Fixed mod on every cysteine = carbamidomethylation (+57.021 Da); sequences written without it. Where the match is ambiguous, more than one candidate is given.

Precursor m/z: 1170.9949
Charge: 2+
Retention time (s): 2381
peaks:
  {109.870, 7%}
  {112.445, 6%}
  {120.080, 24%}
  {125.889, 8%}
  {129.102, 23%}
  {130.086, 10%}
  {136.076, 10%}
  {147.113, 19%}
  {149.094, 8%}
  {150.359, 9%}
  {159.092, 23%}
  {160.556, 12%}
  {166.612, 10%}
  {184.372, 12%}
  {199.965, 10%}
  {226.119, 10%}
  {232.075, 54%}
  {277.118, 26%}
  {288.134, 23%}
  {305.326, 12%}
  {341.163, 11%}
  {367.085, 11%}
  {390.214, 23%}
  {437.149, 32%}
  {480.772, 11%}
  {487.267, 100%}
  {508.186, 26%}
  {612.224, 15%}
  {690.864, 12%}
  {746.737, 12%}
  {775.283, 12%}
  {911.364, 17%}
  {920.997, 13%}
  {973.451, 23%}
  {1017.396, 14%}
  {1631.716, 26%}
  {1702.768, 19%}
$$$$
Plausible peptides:
  ACFEMAGAEICQHDAYPGWK [fairly high]
Precursor error: -0.4 ppm; Share of listed intensity explained: 65%; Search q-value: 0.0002; Measured neutral mass: 2339.975 Da; Residues whose order the peaks leave open: A1-C2, F3-E4, G7-Q12, H13-Y16, G18-W19
Ions assigned: 147.11 -> y1; 390.21 -> y3; 487.27 -> y4; 973.45 -> y8; 1631.72 -> y14; 1702.77 -> y15; 232.08 -> b2; 508.19 -> b4; 129.10 -> y1-H2O; 130.09 -> y1-NH3; 277.12 -> internal FE; 341.16 -> internal PGW; 437.15 -> internal CFE; 120.08 -> imm. F; 136.08 -> imm. Y; 159.09 -> imm. W

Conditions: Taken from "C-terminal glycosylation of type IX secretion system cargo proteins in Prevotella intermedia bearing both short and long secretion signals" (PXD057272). Organism of origin: Prevotella intermedia ATCC 25611 = DSM 20706. Recorded for this sample: strain: ATCC 25611; medium: brain-heart infusion and tryptic soy broth with hemin, vitamin K and cysteine; time: 24 h growth. Cleaved with trypsin. The instrument was Orbitrap Fusion Lumos.